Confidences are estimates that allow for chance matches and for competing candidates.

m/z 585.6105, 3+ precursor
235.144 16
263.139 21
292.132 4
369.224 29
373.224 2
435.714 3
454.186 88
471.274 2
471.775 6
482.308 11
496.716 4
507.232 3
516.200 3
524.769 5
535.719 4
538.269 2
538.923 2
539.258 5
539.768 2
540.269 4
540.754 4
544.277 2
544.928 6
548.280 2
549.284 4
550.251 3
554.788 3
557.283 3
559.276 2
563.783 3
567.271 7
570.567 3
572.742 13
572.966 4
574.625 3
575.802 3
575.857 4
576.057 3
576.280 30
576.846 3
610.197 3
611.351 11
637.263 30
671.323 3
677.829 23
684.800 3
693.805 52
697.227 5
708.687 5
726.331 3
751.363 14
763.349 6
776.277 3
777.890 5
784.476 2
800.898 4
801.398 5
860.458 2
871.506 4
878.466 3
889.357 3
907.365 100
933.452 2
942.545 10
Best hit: QREDEEDELEIPPR
Probability correct: 0.90
Formula: C72H115N21O30 | Precursor mass error: -1.3 ppm | Bonds covered: 4 of 13 | Protein: RRP12-like protein (Rrp12, Q6P5B0) | Protein positions: 1195-1208 | Species: Mus musculus | Residues the ladder does not order: Q1-E8, P12-R14
Assigned peaks: 693.81 [b11 2+], 637.26 [b10 2+], 369.22 [y3], 572.74 [b9 2+], 611.35 [y5], 482.31 [y4], 540.27 [y9-H2O 2+], 516.20 [b8 2+], 684.80 [b11-H2O 2+]

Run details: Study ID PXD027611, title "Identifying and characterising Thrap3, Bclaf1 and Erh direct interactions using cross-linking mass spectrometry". The sample derives from Mus musculus. Conditions of this sample: strain: mouse embryonic stem cells; material: nuclear extract; treatment: DSSO cross-linking; extract: anti-ARID1A immunoprecipitation, high-pH reversed-phase fractionated. Protein cleavage by trypsin. Instrument and fragmentation method: Orbitrap Fusion Lumos, CID.